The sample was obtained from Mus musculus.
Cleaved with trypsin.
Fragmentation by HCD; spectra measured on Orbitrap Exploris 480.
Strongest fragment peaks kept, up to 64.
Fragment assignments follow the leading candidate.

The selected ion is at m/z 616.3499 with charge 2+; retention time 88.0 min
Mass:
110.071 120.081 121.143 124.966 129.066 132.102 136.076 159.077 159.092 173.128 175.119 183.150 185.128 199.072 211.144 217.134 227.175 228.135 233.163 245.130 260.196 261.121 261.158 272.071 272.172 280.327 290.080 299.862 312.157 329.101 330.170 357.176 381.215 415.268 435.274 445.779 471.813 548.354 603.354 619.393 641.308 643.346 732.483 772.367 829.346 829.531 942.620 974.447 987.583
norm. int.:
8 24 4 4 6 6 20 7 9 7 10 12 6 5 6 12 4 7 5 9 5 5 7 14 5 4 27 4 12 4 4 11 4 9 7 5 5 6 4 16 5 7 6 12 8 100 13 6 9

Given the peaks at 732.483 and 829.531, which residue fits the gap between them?
Here the gap is 97.048, a match for proline (P) with its residue mass of 97.053.

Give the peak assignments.
ion	m/z
immonium F	120.081
y1+	175.119
LP-CO internal	183.150
LA internal	185.128
LP internal	211.144
IF-CO internal	233.163
IF internal	261.158
b2-H2O+	272.071
b2+	290.080
y7++	415.268
y3+	435.274
y8++	471.813
y4+	548.354
y5+	619.393
y6+	732.483
y7+	829.531
y8+	942.620

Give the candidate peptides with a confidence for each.
  EC(cam)LPLAIFLR | 0.99

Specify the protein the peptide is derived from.
40S ribosomal protein S4 (Rps4l, Q3V1Z5), residues 40 to 49.

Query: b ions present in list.
b2.

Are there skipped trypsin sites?
Missed cleavages: none.

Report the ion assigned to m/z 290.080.
m/z 290.080 = b2+; the first 2 residues (EC), charge 1+.